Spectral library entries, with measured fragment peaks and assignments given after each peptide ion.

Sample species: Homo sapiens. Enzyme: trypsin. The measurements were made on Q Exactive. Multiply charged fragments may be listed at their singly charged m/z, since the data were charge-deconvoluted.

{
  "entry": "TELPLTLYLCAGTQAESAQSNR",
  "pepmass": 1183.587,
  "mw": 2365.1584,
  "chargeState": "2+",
  "mzs": [100.239, 113.838, 115.221, 142.157, 183.149, 203.103, 211.144, 231.097, 294.183, 312.189, 344.181, 376.193, 425.278, 588.341, 637.352, 655.360, 662.320, 750.431, 768.146, 862.404, 863.399, 990.448, 1148.524, 1219.556, 1322.582, 1323.553, 1433.916, 1435.654, 1598.703, 1935.655, 2166.644],
  "intensities": [6, 8, 8, 7, 18, 8, 31, 48, 53, 27, 14, 12, 13, 12, 13, 13, 19, 11, 9, 10, 13, 12, 75, 54, 71, 37, 11, 100, 91, 9, 11],
  "ann": ["", "", "", "", "LP-CO internal", "a2", "LP internal", "b2", "PLT-H2O internal", "PLT internal", "b3", "y3", "", "PLTLY internal", "b6-H2O", "b6", "y6", "b7-H2O", "", "y8", "", "y9", "y11", "y12", "y13", "", "", "y14", "y15", "", ""]
}
Certainty: 99%

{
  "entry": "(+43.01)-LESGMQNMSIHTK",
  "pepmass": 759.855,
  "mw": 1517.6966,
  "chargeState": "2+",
  "mzs": [101.071, 102.055, 104.053, 110.072, 113.071, 129.102, 130.087, 147.113, 153.077, 157.097, 199.071, 215.139, 230.149, 239.114, 243.108, 243.134, 248.160, 251.150, 256.092, 260.106, 274.102, 276.101, 286.140, 293.126, 311.134, 312.155, 338.135, 338.181, 349.198, 355.160, 367.208, 369.176, 385.219, 395.155, 404.159, 412.182, 430.192, 471.227, 480.293, 498.303, 567.323, 583.266, 585.335, 608.282, 617.289, 698.360, 716.377, 795.362, 812.397, 830.418, 923.442, 940.469, 941.451, 958.475, 986.413, 1089.515, 1128.526, 1129.512, 1146.540, 1215.546, 1233.567, 1344.588, 1344.598, 1362.603],
  "intensities": [9, 8, 21, 24, 4, 100, 6, 11, 4, 81, 4, 18, 5, 14, 4, 17, 25, 6, 9, 7, 5, 5, 34, 4, 7, 3, 4, 4, 5, 10, 22, 5, 58, 7, 4, 34, 10, 5, 4, 15, 7, 4, 29, 4, 4, 4, 22, 3, 15, 44, 5, 6, 27, 21, 5, 10, 4, 4, 33, 10, 42, 6, 5, 9],
  "ann": ["imm(Q)", "imm(E)", "imm(M)", "imm(H)", "", "a1", "y1-NH3", "y1", "", "b1", "", "", "y2-H2O", "HT internal", "QN internal", "", "y2", "IH internal", "ESG-H2O internal", "MQ internal", "ESG internal", "SGM internal", "b2", "", "", "", "", "SIH internal", "", "b3-H2O", "y3-H2O", "", "y3", "", "SGMQ internal", "b4-H2O", "b4", "y8-NH3^2", "y4-H2O", "y4", "y5-H2O", "", "y5", "y11-H2O^2", "y11^2", "y6-H2O", "y6", "", "", "y7", "", "y8-H2O", "y8-NH3", "y8", "", "y9", "y10-H2O", "y10-NH3", "y10", "", "y11", "", "y12-H2O", "y12"]
}
Certainty: 90%